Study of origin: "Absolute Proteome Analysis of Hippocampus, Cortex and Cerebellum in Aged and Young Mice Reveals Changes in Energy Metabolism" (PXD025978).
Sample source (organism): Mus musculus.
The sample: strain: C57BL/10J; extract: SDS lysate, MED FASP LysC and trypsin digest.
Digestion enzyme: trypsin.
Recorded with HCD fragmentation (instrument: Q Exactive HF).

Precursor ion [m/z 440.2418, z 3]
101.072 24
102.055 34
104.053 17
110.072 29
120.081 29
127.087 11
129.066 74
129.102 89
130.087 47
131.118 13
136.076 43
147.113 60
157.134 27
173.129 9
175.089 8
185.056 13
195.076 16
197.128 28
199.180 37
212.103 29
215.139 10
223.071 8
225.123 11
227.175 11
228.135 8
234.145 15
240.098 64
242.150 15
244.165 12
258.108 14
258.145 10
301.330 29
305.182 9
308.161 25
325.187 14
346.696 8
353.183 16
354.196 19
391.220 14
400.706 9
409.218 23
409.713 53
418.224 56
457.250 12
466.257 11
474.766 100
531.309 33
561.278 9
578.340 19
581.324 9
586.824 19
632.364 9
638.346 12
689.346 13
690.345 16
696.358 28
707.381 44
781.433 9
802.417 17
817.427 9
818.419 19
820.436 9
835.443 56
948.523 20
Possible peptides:
  EQILQERFQK	99%
Molecular formula: C58H95N17O18 | Precursor error: -0.4 ppm | Bond coverage: 6 of 9 | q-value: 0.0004 | Taxon: Mus musculus | Measured neutral mass: 1317.704 Da | Order not shown by the fragments: E1-Q2, R7-Q9
Peak labels:
101.072,Q immonium
102.055,a1
120.081,F immonium
129.102,y1-H2O
130.087,y1-NH3
147.113,y1
199.180,internal IL-CO
227.175,internal IL
240.098,b2-H2O
242.150,internal QI
258.108,b2
258.145,y2-NH3
353.183,b3-H2O
354.196,y5++
409.218,y6-H2O++
409.713,y6-NH3++
418.224,y6++
474.766,y7++
531.309,y8++
561.278,internal QERF
578.340,y4
586.824,y9-NH3++
707.381,y5
817.427,y6-H2O
818.419,y6-NH3
835.443,y6
948.523,y7